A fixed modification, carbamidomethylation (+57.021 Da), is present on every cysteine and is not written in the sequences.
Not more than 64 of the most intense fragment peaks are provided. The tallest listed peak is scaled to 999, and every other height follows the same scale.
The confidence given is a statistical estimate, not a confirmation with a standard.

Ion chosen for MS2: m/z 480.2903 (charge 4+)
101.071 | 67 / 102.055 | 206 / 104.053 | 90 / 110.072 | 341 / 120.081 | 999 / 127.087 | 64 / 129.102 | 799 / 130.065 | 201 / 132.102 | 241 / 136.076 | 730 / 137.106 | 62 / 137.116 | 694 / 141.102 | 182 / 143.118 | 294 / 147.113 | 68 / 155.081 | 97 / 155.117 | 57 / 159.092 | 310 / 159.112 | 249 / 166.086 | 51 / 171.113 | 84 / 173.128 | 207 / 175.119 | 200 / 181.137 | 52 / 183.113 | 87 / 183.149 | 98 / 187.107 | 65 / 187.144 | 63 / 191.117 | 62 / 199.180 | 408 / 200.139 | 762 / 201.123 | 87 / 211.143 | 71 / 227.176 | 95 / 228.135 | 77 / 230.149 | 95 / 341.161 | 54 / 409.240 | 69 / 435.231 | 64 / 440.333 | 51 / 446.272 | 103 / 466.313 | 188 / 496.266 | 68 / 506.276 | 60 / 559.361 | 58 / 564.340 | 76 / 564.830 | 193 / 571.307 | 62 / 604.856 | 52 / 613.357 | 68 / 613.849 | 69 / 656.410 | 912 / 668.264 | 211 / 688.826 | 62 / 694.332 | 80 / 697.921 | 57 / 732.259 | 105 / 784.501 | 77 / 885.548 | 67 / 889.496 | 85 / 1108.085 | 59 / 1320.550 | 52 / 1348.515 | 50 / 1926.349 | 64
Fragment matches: 159.09 immonium W, 175.12 y1, 200.14 a2, 228.14 b2, 341.16 int(PGW), 409.24 y11+++, 446.27 y4, 466.31 int(PRLV), 559.36 y5, 564.34 y15+++, 564.83 y10++, 613.36 y11++, 656.41 y6, 784.50 y7, 885.55 y8
Peptide: NIPRLVPGWTKPITIGR, very strong, 99%
Modified residues: none
Chemical formula: C89H148N26O21
Calculated mass: 1917.1312 Da
Precursor mass error: +0.4 ppm
Intensity explained: 28%
Cleavages seen: 9 of 16
Residues the ladder does not order: N1-I2, P3-V6, G8-W9, T14-G16

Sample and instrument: Sample source (organism): Homo sapiens. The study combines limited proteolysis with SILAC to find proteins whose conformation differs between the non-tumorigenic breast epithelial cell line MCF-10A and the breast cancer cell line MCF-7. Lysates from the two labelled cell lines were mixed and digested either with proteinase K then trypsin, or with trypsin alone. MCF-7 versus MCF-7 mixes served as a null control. Sample conditions: strain: MCF-7; material: cell lysate; method: SILAC, Q Exactive; silac pair: MCF-7 vs MCF-7 control. Proteolysis: trypsin. Which fragmentation method? HCD.